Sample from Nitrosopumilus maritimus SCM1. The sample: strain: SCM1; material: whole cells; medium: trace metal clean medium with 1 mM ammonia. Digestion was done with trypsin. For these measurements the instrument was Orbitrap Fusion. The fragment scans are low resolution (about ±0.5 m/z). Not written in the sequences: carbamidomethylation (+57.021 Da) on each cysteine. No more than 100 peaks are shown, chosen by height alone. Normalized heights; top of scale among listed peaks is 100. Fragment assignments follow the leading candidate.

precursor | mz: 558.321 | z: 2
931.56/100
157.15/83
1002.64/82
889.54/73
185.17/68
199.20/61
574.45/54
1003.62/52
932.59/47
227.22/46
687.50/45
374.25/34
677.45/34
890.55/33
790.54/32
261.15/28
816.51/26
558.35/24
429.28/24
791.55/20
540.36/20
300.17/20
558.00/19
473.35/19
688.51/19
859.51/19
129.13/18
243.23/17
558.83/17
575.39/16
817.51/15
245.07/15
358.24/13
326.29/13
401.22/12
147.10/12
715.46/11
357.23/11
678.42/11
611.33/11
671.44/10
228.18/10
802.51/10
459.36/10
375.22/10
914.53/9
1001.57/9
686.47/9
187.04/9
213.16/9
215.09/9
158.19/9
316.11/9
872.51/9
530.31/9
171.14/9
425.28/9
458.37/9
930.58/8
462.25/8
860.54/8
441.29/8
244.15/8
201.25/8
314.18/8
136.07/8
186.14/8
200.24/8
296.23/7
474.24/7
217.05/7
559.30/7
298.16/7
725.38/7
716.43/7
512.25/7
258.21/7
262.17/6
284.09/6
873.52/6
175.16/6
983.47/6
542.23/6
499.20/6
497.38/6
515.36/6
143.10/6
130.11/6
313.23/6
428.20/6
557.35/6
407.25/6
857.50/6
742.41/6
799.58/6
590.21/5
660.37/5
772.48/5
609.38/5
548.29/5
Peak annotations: 129.13 y(1)-H2O+, 147.10 y(1)+, 157.15 a(2)+, 185.17 b(2)+, 243.23 y(2)-H2O+, 261.15 y(2)+, 300.17 b(3)+, 357.23 y(3)-NH3+, 374.25 y(3)+, 375.22 y(3)+ isotope, 401.22 a(4)+, 429.28 b(4)+, 473.35 y(4)+, 474.24 y(4)+ isotope, 542.23 b(5)+, 574.45 y(5)+, 575.39 y(5)+ isotope, 687.50 y(6)+, 688.51 y(6)+ isotope, 742.41 b(7)+, 799.58 y(7)-NH3+, 816.51 y(7)+, 817.51 y(7)+ isotope, 914.53 y(8)-NH3+, 931.56 y(8)+, 932.59 y(8)+ isotope, 1002.64 y(9)+, 1003.62 y(9)+ isotope
Peptide call: IADEITVLNK, probability 99%
Chemical formula: C49H86N12O17; Calculated mass: 1114.6234 Da; Explained intensity: 49%; Bonds covered: 9 of 9; Taxon: Nitrosopumilus maritimus; Precursor neutral mass: 1114.627 Da; Residues the ladder does not order: none